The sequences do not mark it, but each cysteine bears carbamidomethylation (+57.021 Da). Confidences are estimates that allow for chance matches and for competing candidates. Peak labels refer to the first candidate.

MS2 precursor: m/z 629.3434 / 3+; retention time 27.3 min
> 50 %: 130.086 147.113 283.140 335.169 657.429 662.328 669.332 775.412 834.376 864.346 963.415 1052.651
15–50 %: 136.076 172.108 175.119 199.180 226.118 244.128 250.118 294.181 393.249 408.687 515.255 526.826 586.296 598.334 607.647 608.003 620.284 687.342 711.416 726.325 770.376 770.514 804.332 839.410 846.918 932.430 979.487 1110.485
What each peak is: 147.113 (y1+ +K), 657.429 (y6+), 770.514 (y7+ +L), 1052.651 (y10+ +PGQ), 526.826 (y10++), 515.255 (b5+), 586.296 (b6+ +A), 687.342 (b7+ +T), 834.376 (b8+ +M(ox)), 130.086 (y1-NH3+), 669.332 (b7-H2O+), 335.169 (b7-H2O++), 770.376 (b8-CH4SO+), 408.687 (b8-H2O++), 283.140 (int. PGQ)
Putative IDs: {"RGTEAATM(ox)PGQLPTAIKK": "strong, 90%"}
Chemical formula: C80H140N24O26S | Calculated monoisotopic mass: 1885.0091 Da | Explained intensity: 47% | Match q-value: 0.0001
Probably mixed in: KDETSQDKIITM(ox)M(ox)VGR (3+), giving 175.119 (y1+), 244.128 (b2+), 726.325 (y6+), 804.332 (b7+), 839.410 (y7+), 932.430 (b8+)

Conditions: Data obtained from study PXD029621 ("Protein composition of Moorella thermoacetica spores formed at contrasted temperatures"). Sample organism: Moorella thermoacetica ATCC 39073. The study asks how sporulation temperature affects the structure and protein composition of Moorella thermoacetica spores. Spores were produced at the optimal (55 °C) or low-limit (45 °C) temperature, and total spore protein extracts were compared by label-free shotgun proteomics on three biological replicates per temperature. Recorded for this sample: strain: ATCC 39073; material: spores; treatment: sporulation at 55 °C; medium: meat liver agar; extract: total spore protein extract. The proteins had been digested by trypsin. MS/MS on Exactive Plus, fragmentation by HCD.